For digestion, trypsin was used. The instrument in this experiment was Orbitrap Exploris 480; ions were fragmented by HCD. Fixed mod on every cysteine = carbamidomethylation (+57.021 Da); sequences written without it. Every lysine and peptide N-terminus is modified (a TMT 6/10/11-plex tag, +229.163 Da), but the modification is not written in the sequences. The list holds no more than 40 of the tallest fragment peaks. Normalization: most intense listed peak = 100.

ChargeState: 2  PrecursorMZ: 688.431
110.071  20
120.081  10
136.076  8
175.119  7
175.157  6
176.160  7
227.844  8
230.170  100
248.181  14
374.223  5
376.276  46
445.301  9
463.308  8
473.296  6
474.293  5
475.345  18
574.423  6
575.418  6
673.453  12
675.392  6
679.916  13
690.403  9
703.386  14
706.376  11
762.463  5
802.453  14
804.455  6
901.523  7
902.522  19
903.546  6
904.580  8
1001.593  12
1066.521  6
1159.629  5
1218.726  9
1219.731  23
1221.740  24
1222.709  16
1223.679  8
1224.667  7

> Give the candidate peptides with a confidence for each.
1. SGVTEVVVK: firm, 99%

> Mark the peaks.
376.28 y1 +K, 475.35 y2 +V, 574.42 y3 +V, 374.22 b2 +SG, 473.30 b3 +V, 703.39 b5 +TE, 802.45 b6 +V, 901.52 b7 +V, 445.30 a3, 675.39 a5, 679.92 prec-NH3²⁺, 230.17 tag ion